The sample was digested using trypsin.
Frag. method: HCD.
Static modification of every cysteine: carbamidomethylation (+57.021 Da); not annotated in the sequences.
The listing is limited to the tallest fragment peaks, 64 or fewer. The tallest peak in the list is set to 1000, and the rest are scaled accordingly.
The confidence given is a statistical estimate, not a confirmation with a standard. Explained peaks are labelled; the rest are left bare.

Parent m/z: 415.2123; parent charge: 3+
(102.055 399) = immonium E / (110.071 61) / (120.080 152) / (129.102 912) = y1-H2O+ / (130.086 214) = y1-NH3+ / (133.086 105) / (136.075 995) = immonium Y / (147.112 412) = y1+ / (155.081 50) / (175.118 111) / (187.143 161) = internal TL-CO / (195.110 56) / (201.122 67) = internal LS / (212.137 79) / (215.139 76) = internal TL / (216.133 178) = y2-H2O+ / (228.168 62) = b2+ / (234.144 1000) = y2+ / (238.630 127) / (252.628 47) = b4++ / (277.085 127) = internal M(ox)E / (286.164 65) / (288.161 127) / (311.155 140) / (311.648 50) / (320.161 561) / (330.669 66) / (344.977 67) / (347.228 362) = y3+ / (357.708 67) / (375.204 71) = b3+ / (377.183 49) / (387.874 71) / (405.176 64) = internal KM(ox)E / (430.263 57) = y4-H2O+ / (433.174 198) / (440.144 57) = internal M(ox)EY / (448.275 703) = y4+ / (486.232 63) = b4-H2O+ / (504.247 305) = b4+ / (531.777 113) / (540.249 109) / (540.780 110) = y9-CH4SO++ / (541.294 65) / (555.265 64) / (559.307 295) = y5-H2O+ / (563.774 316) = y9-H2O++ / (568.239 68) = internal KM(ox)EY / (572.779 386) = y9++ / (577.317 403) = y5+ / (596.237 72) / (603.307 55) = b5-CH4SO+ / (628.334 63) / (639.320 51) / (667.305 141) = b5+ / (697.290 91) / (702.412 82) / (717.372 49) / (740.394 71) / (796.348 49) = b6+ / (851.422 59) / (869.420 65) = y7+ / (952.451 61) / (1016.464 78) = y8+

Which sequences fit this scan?
VKM(ox)EYETLSK - 0.99

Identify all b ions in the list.
b2, b3, b4, b5 and b6.

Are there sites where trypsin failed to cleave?
Count: 1. Location: after K2.

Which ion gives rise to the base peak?
It is y2+ at m/z 234.144: the last 2 residues (SK), charge 1+.

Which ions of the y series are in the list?
y1, y2, y3, y4, y5, y7, y8 and y9.